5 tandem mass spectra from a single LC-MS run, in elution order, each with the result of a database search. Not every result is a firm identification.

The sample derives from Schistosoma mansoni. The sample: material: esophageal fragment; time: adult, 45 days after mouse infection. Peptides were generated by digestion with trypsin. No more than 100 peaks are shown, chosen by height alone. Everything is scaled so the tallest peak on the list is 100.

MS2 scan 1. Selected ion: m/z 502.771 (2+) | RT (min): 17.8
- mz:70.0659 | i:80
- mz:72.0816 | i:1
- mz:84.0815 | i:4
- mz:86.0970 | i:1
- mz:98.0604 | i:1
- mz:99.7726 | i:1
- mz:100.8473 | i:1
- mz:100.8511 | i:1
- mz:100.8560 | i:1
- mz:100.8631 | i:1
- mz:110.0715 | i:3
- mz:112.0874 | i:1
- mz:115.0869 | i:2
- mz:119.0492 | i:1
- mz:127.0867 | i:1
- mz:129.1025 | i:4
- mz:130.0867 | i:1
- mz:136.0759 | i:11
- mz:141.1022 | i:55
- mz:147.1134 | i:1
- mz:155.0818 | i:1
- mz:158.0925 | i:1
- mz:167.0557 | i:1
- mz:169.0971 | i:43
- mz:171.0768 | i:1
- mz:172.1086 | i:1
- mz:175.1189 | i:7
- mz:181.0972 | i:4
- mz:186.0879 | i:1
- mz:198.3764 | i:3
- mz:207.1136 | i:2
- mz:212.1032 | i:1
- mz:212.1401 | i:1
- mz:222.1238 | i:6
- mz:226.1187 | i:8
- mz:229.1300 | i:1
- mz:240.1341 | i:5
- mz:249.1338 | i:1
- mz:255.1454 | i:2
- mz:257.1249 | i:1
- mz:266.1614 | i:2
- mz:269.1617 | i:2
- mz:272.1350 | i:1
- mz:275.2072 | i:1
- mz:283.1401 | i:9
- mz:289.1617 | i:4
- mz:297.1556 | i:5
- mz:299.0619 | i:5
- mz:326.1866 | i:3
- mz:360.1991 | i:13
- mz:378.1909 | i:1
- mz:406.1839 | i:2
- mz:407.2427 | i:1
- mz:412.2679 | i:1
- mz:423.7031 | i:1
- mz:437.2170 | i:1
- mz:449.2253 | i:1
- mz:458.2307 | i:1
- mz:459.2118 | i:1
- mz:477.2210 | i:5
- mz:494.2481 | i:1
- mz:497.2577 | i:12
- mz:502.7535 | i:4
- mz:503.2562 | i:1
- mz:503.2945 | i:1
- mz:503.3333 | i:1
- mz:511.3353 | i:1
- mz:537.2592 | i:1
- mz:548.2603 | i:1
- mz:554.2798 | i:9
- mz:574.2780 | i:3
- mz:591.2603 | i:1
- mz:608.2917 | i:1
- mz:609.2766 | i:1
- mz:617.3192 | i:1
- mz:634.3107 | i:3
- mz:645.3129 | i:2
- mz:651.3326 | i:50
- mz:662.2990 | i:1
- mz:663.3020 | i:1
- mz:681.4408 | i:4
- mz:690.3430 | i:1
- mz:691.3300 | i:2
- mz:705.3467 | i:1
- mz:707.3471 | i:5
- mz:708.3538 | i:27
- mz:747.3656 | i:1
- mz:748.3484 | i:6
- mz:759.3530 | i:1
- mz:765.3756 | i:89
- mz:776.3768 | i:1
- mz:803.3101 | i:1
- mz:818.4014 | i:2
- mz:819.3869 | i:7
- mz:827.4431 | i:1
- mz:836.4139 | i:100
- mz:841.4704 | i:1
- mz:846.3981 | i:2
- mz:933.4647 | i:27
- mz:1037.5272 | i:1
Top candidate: YC(+57.02)GLVHKK
Conf.: weak
Could also be: none
Ion assignments:
- 147.1134: y1+
- 275.2072: y2+
- 412.2679: y3+
- 511.3353: y4+
- 681.4408: y6+
- 841.4704: y7+
- 129.1025: y1-H2O+
- 130.0867: y1-NH3+
- 494.2481: prec-NH3++
- 72.0816: imm. V
- 84.0815: imm. K-NH3
- 86.0970: imm. L/I
- 110.0715: imm. H
- 136.0759: imm. Y

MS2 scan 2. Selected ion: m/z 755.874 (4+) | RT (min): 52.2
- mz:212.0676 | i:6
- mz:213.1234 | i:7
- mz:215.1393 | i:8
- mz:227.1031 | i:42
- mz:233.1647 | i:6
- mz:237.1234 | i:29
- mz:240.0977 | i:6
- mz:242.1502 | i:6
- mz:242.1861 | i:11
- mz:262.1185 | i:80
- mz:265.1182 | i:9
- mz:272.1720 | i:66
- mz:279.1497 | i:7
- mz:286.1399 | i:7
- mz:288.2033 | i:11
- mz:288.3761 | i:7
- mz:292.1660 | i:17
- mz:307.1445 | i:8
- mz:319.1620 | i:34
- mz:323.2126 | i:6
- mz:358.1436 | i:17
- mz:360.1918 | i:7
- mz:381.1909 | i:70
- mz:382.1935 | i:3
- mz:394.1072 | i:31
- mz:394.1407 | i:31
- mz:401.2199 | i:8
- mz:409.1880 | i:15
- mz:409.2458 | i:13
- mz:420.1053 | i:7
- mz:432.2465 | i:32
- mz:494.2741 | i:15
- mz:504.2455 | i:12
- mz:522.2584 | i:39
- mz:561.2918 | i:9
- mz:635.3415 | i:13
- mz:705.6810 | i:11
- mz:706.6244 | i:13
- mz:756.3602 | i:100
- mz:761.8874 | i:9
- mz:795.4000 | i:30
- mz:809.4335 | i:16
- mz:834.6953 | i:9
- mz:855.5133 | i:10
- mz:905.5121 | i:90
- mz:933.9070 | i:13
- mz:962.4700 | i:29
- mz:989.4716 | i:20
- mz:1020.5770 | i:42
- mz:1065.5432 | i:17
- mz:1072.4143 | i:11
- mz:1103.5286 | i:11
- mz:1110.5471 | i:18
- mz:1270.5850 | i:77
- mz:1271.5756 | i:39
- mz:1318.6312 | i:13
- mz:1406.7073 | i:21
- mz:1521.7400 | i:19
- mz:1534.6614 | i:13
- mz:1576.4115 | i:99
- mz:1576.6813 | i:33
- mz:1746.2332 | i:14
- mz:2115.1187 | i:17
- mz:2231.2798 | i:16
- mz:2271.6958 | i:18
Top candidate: GFGFITYKEPEMVDAAQANRPHEIDGK
Conf.: strong
Could also be: none
Molecular formula: C134H202N36O42S
Bond coverage: 10 of 26
Ion assignments:
- 319.1620: y3+
- 432.2465: y4+
- 561.2918: y5+
- 795.4000: y7+
- 1065.5432: y9+
- 1406.7073: y13+
- 1521.7400: y14+
- 989.4716: y18++
- 262.1185: b3+
- 409.1880: b4+
- 522.2584: b9++
- 1318.6312: y12-NH3+
- 381.1909: a4+
- 286.1399: VDA internal
- 358.1436: PEM internal
- 382.1935: a4+ isotope

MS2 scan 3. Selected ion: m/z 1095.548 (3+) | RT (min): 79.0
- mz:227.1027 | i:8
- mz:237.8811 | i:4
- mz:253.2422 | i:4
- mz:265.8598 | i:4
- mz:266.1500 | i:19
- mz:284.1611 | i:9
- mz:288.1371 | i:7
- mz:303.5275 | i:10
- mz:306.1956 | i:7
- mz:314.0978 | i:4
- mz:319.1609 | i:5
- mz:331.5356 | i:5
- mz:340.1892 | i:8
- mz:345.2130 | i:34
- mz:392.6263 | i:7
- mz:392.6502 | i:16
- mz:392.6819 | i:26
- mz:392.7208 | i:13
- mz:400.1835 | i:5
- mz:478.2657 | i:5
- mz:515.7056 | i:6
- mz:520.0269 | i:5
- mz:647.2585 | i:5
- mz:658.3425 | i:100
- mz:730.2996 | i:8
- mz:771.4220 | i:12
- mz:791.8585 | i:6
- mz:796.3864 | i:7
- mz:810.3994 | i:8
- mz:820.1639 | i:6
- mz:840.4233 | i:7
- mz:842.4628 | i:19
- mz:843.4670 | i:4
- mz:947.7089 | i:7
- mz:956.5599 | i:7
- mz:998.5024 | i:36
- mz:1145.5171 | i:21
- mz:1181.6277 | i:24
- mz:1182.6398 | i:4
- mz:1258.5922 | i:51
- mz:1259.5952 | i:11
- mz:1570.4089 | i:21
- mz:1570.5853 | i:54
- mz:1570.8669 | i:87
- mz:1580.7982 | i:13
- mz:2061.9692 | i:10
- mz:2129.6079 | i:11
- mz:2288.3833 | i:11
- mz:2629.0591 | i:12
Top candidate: KYEFDLSFDIPVSYPSTNPELALPELDGK
Conf.: strong
Could also be: none
Molecular formula: C152H226N32O49
Bond coverage: 9 of 28
Ion assignments:
- 319.1609: y3+
- 658.3425: y6+
- 771.4220: y7+
- 842.4628: y8+
- 1181.6277: y11+
- 1580.7982: y15+
- 796.3864: b6+
- 1145.5171: b9+
- 1258.5922: b10+
- 266.1500: PVS-H2O internal
- 284.1611: PVS internal
- 340.1892: PEL internal
- 400.1835: PSTN internal
- 843.4670: y8+ isotope
- 1182.6398: y11+ isotope
- 1259.5952: b10+ isotope

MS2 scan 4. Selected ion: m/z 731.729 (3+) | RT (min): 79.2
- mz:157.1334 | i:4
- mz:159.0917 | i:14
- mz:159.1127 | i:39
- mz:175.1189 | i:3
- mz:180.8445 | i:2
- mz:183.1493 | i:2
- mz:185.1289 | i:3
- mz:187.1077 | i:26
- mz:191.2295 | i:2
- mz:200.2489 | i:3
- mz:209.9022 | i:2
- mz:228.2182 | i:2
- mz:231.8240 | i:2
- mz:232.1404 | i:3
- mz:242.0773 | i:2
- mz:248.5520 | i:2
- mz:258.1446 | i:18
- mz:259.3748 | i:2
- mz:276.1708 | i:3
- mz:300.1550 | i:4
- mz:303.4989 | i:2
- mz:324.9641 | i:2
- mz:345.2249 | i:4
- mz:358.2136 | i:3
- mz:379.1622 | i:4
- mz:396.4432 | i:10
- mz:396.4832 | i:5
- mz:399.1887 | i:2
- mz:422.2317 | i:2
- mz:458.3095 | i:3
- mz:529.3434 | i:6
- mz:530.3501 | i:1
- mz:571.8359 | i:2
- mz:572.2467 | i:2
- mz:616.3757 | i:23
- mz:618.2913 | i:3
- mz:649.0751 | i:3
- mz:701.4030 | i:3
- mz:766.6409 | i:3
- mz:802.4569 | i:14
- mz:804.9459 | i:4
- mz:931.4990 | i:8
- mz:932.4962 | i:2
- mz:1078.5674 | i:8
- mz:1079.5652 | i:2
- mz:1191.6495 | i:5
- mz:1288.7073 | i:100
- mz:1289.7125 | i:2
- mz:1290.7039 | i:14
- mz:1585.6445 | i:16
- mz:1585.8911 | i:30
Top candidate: SVALDSGFKPLFEWSAIIGR
Conf.: very strong
Could also be: none
Molecular formula: C103H157N25O28
Bond coverage: 13 of 19
Ion assignments:
- 175.1189: y1+
- 232.1404: y2+
- 345.2249: y3+
- 458.3095: y4+
- 529.3434: y5+
- 616.3757: y6+
- 802.4569: y7+
- 931.4990: y8+
- 1078.5674: y9+
- 1191.6495: y10+
- 1288.7073: y11+
- 187.1077: b2+
- 258.1446: b3+
- 159.1127: a2+
- 157.1334: AL-CO internal
- 185.1289: AL internal
- 276.1708: FK internal
- 300.1550: ALD internal
- 358.2136: PLF internal
- 159.0917: imm. W
- 530.3501: y5+ isotope
- 932.4962: y8+ isotope
- 1079.5652: y9+ isotope
- 1289.7125: y11+ isotope

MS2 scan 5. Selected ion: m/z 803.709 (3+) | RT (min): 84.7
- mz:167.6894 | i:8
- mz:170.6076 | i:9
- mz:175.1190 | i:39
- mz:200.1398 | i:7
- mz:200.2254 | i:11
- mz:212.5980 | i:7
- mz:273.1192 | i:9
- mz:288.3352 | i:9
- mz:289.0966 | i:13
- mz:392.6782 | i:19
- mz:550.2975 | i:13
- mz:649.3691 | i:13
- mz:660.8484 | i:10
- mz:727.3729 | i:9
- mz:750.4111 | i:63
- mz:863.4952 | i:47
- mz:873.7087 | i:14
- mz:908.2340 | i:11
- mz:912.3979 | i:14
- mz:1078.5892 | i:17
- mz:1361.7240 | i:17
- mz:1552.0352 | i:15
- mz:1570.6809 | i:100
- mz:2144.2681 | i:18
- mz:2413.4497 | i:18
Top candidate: QVYNMFEC(+57.02)QMSQLTVFLDR
Conf.: strong
Could also be: none
Molecular formula: C105H161N27O32S3
Bond coverage: 7 of 18
Ion assignments:
- 175.1190: y1+
- 550.2975: y4+
- 649.3691: y5+
- 750.4111: y6+
- 863.4952: y7+
- 1078.5892: y9+
- 912.3979: b7+
- 273.1192: y2-NH3+
- 200.1398: a2+
- 289.0966: C(+57.02)Q internal